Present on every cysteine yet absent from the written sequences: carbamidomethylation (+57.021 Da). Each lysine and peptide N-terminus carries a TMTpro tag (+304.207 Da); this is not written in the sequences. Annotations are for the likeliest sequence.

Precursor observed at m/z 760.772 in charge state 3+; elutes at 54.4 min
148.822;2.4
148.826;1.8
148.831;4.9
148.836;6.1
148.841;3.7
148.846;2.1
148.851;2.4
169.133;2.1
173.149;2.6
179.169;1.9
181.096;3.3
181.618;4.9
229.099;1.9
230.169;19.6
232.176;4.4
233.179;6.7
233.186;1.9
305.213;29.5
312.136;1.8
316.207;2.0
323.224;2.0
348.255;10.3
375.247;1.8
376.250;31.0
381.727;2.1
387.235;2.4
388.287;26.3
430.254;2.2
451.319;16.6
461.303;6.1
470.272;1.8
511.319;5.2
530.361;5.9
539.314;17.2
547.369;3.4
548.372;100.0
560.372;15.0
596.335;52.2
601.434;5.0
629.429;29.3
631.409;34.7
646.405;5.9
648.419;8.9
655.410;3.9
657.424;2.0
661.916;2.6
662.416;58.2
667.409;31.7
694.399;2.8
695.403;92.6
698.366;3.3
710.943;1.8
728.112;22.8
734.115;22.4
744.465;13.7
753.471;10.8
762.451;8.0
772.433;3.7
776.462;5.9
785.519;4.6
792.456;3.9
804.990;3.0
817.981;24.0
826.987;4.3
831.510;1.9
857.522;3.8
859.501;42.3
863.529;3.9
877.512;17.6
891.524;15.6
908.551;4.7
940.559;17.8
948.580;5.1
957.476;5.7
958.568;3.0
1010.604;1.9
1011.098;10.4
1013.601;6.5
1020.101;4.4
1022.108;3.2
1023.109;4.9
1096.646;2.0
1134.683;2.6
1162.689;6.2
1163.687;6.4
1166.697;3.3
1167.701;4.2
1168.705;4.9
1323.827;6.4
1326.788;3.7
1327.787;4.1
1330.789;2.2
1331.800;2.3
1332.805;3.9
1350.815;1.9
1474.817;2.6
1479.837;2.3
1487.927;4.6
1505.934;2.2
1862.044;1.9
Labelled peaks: 451.319 [y1] | 548.372 [y2] | 957.476 [y5] | 376.250 [b1] | 539.314 [b2] | 596.335 [b3] | 695.403 [b4] | 792.456 [b5] | 891.524 [b6] | 1323.827 [b7] | 662.416 [b7++] | 710.943 [b8++] | 776.462 [b9++] | 530.361 [y2-H2O] | 631.409 [y3-H3PO4] | 316.207 [y3-H3PO4++] | 762.451 [y4-H3PO4] | 381.727 [y4-H3PO4++] | 859.501 [y5-H3PO4] | 430.254 [y5-H3PO4++] | 646.405 [y6-H3PO4++] | 1487.927 [y8-H3PO4] | 744.465 [y8-H3PO4++] | 817.981 [b10-H3PO4++] | 348.255 [a1] | 511.319 [a2] | 667.409 [a4] | 863.529 [a6] | 728.112 [precursor-H3PO4+++] | 229.099 [internal PM] | 629.429 [internal PVK] | 857.522 [internal PVKPM] | 305.213 [intact tag]
Possible sequences:
  AYGVPVKPMT[+79.9663]PK	0.99
Elemental formula: C84[13C]21H174N17[15N]6O27PS; Protein: Cyclin-dependent kinase 10 (CDK10, Q15131); Location: 187-198; Order taken from the database: none

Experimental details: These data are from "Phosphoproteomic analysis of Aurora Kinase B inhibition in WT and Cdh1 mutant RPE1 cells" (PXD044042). The sample originates from Homo sapiens. The sample: strain: RPE1; material: cells; tmt mix: wild type and Cdh1 mutant, barasertib and untreated. Protease: trypsin. Fragmentation by HCD; spectra measured on Orbitrap Eclipse.